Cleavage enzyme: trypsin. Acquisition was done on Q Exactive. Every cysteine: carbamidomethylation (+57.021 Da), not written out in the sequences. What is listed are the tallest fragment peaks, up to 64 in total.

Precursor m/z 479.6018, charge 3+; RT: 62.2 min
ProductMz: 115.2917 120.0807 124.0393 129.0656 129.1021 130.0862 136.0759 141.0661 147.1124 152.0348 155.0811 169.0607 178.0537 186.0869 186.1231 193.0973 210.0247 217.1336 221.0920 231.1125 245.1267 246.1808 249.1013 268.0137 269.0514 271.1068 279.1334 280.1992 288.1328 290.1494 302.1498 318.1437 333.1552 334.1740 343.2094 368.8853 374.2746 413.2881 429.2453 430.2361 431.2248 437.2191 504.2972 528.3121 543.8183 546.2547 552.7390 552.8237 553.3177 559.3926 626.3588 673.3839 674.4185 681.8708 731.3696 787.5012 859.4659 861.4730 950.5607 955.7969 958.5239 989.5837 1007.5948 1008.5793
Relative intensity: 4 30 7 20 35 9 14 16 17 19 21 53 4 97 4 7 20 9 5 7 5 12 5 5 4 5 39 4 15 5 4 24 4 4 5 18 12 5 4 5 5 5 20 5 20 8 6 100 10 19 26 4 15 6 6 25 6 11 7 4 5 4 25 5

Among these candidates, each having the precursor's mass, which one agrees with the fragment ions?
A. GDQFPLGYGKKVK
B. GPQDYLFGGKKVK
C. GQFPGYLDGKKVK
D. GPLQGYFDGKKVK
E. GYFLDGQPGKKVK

Option C, GQFPGYLDGKKVK. Matched ions (b and y): 5 for A, 6 for B, 14 for C, 7 for D and 6 for E.

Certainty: 99%
Ions assigned:
552.82  y10++
186.09  b2
169.06  b2-NH3
129.10  y1-H2O
120.08  F immonium
626.36  y11++
787.50  y7
1007.59  y9
318.14  internal-PGY
155.08  internal-PG
543.82  y10-H2O++
504.30  y9++
559.39  y5
368.89  y10+++
147.11  y1
674.42  y6
136.08  Y immonium
374.27  y3
246.18  y2
130.09  y1-NH3
217.13  internal-FP-CO
546.25  internal-PGYLD
193.10  internal-GY-CO
950.56  y8
681.87  y12-NH3++
431.22  internal-PGYL
221.09  internal-GY
413.29  internal-GKKV
245.13  internal-FP
429.25  internal-DGKK
280.20  y5++
186.12  internal-GK
989.58  y9-H2O
334.17  internal-GYL
302.15  internal-FPG
333.16  b3